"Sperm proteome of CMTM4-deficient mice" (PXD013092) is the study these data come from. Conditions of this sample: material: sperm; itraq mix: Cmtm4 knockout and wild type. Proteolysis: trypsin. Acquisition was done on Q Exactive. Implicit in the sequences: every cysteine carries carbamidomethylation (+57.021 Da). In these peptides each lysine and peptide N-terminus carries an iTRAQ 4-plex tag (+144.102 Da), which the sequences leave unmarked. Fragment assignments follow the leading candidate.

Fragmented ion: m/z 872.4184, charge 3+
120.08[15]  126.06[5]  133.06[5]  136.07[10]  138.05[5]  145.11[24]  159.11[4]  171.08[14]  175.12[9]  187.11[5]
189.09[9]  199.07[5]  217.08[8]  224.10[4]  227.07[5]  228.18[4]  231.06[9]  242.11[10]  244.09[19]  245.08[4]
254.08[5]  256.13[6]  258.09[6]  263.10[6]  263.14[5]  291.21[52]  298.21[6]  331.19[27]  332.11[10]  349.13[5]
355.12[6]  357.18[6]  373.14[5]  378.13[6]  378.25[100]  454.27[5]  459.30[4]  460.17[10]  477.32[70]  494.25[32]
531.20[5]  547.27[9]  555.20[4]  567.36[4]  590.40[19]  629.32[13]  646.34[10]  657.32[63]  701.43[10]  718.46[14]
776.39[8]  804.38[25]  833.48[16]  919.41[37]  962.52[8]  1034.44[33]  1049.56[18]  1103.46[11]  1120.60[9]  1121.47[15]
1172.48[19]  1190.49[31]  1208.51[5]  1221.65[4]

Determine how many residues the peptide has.
Residue count: 20.

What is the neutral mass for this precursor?
2614.233 Da, obtained as 3 × (m/z − 1.00728).

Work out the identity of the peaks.
378.25: y2
477.32: y3
657.32: b3
291.21: y1
919.41: b5
1034.44: b6
494.25: b2
1190.49: b8-H2O
331.19: b1
804.38: b4
145.11: tag ion
590.40: y4
244.09: DQ internal
1049.56: y8
833.48: y6
120.08: imm F
1121.47: b7
171.08: ST-H2O internal
718.46: y5
629.32: a3
1103.46: b7-H2O
646.34: y11-NH3(2+)
136.07: imm Y
332.11: SED internal
701.43: y5-NH3
460.17: SEDQ internal
189.09: ST internal
231.06: DD internal
1120.60: y9
217.08: SE internal
962.52: y7
776.39: a4
357.18: DQI internal
263.10: FD internal
355.12: EDQ-H2O internal
378.13: FDD internal
199.07: SE-H2O internal
187.11: SV internal
373.14: EDQ internal
1208.51: b8
227.07: ED-H2O internal
1221.65: y10
459.30: y3-H2O
159.11: SV-CO internal
245.08: ED internal

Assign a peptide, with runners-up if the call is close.
  WYYFDDSSVSTASEDQIVSK | very high, 99%

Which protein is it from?
Ubiquitin carboxyl-terminal hydrolase 15 (Usp15, Q8R5H1), residues 904 to 923.

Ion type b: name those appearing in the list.
b1, b2, b3, b4, b5, b6, b7 and b8.